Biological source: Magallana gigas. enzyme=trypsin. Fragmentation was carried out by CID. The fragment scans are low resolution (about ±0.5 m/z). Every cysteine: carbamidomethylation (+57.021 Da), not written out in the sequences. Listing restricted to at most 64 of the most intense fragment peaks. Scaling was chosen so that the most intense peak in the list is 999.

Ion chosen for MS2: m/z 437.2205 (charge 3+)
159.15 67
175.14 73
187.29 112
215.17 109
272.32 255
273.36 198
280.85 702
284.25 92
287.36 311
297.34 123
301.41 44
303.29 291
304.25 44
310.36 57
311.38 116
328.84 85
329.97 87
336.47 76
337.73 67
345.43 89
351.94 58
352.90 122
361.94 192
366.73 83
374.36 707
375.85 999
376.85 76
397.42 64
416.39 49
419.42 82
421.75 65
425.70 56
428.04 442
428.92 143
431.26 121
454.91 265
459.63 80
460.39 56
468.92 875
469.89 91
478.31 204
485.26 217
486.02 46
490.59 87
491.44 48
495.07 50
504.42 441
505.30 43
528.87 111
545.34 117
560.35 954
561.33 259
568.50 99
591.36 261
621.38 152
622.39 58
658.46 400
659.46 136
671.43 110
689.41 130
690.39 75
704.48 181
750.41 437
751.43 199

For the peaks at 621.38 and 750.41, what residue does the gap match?
The gap is 129.03, which matches glutamate (E), residue mass 129.04.

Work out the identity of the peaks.
175.14: y1 +R
303.29: y2 +Q
374.36: y3 +A
560.35: y4 +W
280.85: y4++
689.41: y5 +E
345.43: y5++
621.38: b6
311.38: b6++
750.41: b7 +E
375.85: b7++
468.92: b8++ +W
504.42: b9++ +A
568.50: b10++ +Q
671.43: y5-H2O
366.73: b7-H2O++
159.15: Imm-W
561.33: y4 13C
622.39: b6 13C
690.39: y5 13C
751.43: b7 13C

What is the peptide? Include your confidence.
1. ALHAPMEWAQR (0.99)